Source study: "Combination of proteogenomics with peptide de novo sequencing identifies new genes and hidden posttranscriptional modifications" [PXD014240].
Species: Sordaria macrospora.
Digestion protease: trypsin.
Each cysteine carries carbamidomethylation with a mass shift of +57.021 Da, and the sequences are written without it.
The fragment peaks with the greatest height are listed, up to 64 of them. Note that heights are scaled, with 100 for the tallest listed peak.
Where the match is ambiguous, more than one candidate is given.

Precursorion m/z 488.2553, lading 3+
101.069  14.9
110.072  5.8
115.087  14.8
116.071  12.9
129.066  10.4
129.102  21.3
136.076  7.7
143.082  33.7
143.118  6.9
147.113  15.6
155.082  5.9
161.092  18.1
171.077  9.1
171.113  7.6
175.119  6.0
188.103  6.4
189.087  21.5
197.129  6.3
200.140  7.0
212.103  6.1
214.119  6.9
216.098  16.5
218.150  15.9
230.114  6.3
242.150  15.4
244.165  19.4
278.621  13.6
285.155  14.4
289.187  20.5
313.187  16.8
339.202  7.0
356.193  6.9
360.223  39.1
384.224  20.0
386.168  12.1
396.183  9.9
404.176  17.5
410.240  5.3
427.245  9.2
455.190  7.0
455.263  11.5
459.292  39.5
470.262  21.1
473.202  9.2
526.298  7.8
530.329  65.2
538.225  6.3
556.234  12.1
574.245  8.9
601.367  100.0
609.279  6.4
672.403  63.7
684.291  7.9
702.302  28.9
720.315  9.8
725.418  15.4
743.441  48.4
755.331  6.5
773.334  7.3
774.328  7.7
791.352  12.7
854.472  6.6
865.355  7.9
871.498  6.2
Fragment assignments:
* 115.087 = internal AA-CO
* 129.102 = y1-H2O
* 143.082 = internal AA
* 143.118 = internal AV-CO
* 147.113 = y1
* 161.092 = a2
* 171.077 = b2-H2O
* 171.113 = internal AV
* 188.103 = internal TN-CO
* 189.087 = b2
* 200.140 = y2-H2O
* 212.103 = internal TQ-H2O
* 214.119 = internal AAA
* 216.098 = internal TN
* 218.150 = y2
* 230.114 = internal TQ
* 242.150 = internal AAV
* 285.155 = internal AAAA
* 289.187 = y3
* 313.187 = internal AAAV
* 360.223 = y4
* 386.168 = b4-H2O
* 404.176 = b4
* 459.292 = y5
* 473.202 = b5-H2O
* 530.329 = y6
* 574.245 = b6-H2O
* 601.367 = y7
* 672.403 = y8
* 702.302 = b7-H2O
* 720.315 = b7
* 743.441 = y9
* 773.334 = b8-H2O
* 774.328 = b8-NH3
* 791.352 = b8
* 854.472 = y10-NH3
* 871.498 = y10
Shortlist: {"STNTSTQAAAAVAAAK": "99%"}
PTMs: none
Chemical formula: C59H103N19O24
Monoisotopic mass: 1461.7423 Da
Matched intensity: 74%
Bond coverage: 12 of 15
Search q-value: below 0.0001
Protein's organism: Sordaria macrospora
Precursor neutral mass: 1461.744 Da